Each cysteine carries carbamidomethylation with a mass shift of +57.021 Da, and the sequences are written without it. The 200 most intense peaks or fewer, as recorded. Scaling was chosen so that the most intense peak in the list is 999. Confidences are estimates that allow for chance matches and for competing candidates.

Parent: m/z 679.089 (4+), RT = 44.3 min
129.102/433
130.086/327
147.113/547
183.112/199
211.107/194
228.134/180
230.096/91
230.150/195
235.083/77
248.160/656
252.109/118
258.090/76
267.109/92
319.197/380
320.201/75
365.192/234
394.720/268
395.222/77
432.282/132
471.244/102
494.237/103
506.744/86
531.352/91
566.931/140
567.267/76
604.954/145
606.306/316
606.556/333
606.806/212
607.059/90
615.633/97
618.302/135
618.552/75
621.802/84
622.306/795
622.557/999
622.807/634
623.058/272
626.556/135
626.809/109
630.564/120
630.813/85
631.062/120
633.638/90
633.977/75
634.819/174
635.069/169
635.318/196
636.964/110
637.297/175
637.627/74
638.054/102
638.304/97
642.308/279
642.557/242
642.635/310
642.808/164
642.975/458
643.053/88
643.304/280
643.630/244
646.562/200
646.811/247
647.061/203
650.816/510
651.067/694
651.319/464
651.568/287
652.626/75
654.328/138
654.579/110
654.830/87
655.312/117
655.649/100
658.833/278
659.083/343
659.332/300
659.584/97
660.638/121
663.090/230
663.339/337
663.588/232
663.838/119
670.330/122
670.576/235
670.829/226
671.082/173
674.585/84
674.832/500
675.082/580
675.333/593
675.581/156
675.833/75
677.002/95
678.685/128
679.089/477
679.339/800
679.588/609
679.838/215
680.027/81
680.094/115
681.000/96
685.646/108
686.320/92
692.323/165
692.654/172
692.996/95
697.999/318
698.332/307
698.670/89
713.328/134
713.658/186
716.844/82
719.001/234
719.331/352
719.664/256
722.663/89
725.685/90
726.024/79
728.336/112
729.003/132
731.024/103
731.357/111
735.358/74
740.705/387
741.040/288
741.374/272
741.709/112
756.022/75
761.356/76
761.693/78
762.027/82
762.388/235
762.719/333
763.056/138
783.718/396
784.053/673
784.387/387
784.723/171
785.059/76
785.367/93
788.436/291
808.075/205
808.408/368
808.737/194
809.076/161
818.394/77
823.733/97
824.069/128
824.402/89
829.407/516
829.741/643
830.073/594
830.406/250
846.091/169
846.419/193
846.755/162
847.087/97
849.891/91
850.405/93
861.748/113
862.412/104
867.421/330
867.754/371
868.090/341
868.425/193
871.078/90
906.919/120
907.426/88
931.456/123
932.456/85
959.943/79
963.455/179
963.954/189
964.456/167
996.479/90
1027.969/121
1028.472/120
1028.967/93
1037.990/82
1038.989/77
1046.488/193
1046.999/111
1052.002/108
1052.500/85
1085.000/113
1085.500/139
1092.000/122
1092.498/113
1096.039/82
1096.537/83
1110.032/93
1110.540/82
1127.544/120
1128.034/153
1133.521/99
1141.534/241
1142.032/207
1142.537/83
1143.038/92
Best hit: INHEGEVNRARYM(ox)PQNPCVIATK - fairly confident, 90%
PTMs: oxidation on M13
Explained intensity: 53%
From protein: Probable histone-binding protein Caf1 (LOC113509042, A0A7E5X604)
Location: 123-145
Observed mass: 2712.327 Da
Stretches of unproven order: G5-N16, P17-C18
Ion assignments: 147.11 y1+, 248.16 y2+, 319.20 y3+, 432.28 y4+, 531.35 y5+, 788.44 y7+, 394.72 y7++, 740.71 y19+++, 783.72 y20+++, 829.41 y21+++, 622.31 y21++++, 867.42 y22+++, 650.82 y22++++, 228.13 b2+, 365.19 b3+, 494.24 b4+, 963.46 b16++, 1092.00 b18++, 728.34 b18+++, 1141.53 b19++, 761.36 b19+++, 129.10 y1-H2O+, 130.09 y1-NH3+, 230.15 y2-H2O+, 211.11 b2-NH3+, 785.37 b13-NH3++, 663.09 prec-CH4SO++++, 674.59 prec-H2O++++, 674.83 prec-NH3++++, 679.09 prec++++, 320.20 y3+ iso1, 395.22 y7++ iso1, 622.56 y21++++ iso1, 622.81 y21++++ iso2, 623.06 y21++++ iso3, 651.07 y22++++ iso1, 651.32 y22++++ iso2, 651.57 y22++++ iso3, 663.34 prec-CH4SO++++ iso1, 663.59 prec-CH4SO++++ iso2, 663.84 prec-CH4SO++++ iso3, 675.08 prec-NH3++++ iso1, 675.33 prec-NH3++++ iso2, 675.58 prec-NH3++++ iso3, 679.34 prec++++ iso1, 679.59 prec++++ iso2, 679.84 prec++++ iso3, 741.04 y19+++ iso1, 741.37 y19+++ iso2, 741.71 y19+++ iso3, 761.69 b19+++ iso1, 762.03 b19+++ iso2, 784.05 y20+++ iso1, 784.39 y20+++ iso2, 784.72 y20+++ iso3, 829.74 y21+++ iso1, 830.07 y21+++ iso2, 830.41 y21+++ iso3, 867.75 y22+++ iso1, 868.09 y22+++ iso2, 868.43 y22+++ iso3, 963.95 b16++ iso1, 964.46 b16++ iso2, 1092.50 b18++ iso1, 1142.03 b19++ iso1, 1142.54 b19++ iso2, 1143.04 b19++ iso3

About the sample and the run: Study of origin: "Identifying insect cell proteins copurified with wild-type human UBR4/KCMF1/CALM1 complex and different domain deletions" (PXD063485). Derived from Trichoplusia ni. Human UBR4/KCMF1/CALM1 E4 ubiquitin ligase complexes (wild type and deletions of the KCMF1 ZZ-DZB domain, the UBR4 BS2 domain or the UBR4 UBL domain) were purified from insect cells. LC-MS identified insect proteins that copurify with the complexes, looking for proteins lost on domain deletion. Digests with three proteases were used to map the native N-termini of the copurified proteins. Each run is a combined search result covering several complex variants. Peptides were produced with trypsin as the protease. How were the spectra acquired? On Orbitrap Exploris 480, using HCD.